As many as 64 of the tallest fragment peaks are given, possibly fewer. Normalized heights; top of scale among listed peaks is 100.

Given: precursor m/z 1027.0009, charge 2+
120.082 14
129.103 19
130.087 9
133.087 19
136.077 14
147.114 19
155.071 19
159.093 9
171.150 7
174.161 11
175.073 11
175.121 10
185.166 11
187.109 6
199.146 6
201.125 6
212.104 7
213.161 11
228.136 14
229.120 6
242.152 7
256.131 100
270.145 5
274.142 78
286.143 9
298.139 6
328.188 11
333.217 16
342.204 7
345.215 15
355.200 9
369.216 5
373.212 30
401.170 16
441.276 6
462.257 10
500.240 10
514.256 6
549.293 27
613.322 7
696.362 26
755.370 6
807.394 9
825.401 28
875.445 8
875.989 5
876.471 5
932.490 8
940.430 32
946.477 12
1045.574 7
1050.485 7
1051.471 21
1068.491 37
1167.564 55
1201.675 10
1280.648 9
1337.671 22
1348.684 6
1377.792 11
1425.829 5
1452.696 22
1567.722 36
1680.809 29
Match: SSVVLDDGLVQDEFSESVK - 99%
Calculated mass: 2051.9899 Da
Error: -1.3 ppm
Intensity explained: 78%
Cleavages seen: 16 of 18
Protein: Leucyl-cystinyl aminopeptidase (LNPEP, Q9UIQ6)
Measured neutral mass: 2051.987 Da
Order not shown by the fragments: S17-V18
Fragment matches:
120.082 14 imm(F)
129.103 19 y1-H2O
130.087 9 y1-NH3
133.087 19 ?
136.077 14 ?
147.114 19 y1
155.071 19 ?
159.093 9 ?
171.150 7 VV-CO internal
174.161 11 ?
175.073 11 b2
175.121 10 ?
185.166 11 VL-CO internal
187.109 6 SV internal
199.146 6 VV internal
201.125 6 LD-CO internal
212.104 7 ?
213.161 11 VL internal
228.136 14 VQ internal
229.120 6 LD internal
242.152 7 ?
256.131 100 b3-H2O
270.145 5 ?
274.142 78 b3
286.143 9 DGL internal
298.139 6 ?
328.188 11 VLD internal
333.217 16 y3
342.204 7 ?
345.215 15 a4
355.200 9 b4-H2O
369.216 5 ?
373.212 30 b4
401.170 16 LDDG internal
441.276 6 ?
462.257 10 y4
500.240 10 ?
514.256 6 ?
549.293 27 y5
613.322 7 ?
696.362 26 y6
755.370 6 b8-H2O
807.394 9 y7-H2O
825.401 28 y7
875.445 8 ?
875.989 5 ?
876.471 5 ?
932.490 8 ?
940.430 32 y8
946.477 12 ?
1045.574 7 ?
1050.485 7 y9-H2O
1051.471 21 y9-NH3
1068.491 37 y9
1167.564 55 y10
1201.675 10 ?
1280.648 9 y11
1337.671 22 y12
1348.684 6 ?
1377.792 11 ?
1425.829 5 ?
1452.696 22 y13
1567.722 36 y14
1680.809 29 y15

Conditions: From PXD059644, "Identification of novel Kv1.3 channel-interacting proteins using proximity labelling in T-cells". Sample species: Homo sapiens. Sample conditions: strain: Jurkat clone E6-1; material: cells; medium: RPMI-1640 with 10% FBS. Proteins were cut into peptides with trypsin. Spectra from Q Exactive. Charge deconvolution was applied to those fragments whose charge was readable.